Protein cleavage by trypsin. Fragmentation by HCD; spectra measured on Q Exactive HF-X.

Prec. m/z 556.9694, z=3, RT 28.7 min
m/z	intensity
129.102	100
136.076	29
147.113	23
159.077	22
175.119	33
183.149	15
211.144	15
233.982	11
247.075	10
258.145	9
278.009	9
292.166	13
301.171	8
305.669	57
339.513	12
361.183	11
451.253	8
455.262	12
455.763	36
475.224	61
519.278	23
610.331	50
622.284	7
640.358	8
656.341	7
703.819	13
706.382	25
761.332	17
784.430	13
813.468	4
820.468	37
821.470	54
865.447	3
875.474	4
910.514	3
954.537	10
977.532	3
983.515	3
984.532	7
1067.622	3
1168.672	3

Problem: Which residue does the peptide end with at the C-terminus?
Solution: Residue: lysine (K).

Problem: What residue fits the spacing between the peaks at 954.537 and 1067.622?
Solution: The spacing of 113.085 matches leucine or isoleucine (L/I), whose residue mass is 113.084.

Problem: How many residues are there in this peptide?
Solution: Residues: 16.

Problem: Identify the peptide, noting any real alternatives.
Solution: TGVDQTLGLKHPSTSK (secure)

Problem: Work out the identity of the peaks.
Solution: 147.113: y1; 519.278: y5; 656.341: y6; 784.430: y7; 954.537: y9; 1067.622: y10; 1168.672: y11; 706.382: y13++; 159.077: b2; 258.145: b3; 129.102: y1-H2O; 640.358: y12-NH3++

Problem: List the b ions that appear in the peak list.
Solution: b2 and b3.

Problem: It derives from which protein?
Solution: Zinc finger protein 280C (Znf280c, Q6P3Y5), residues 171 to 186.

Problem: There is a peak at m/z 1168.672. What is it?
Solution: The peak at m/z 1168.672 belongs to y11, i.e. the last 11 residues (TLGLKHPSTSK), charge 1+.

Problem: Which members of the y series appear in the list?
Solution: y1, y5, y6, y7, y9, y10, y11 and y13.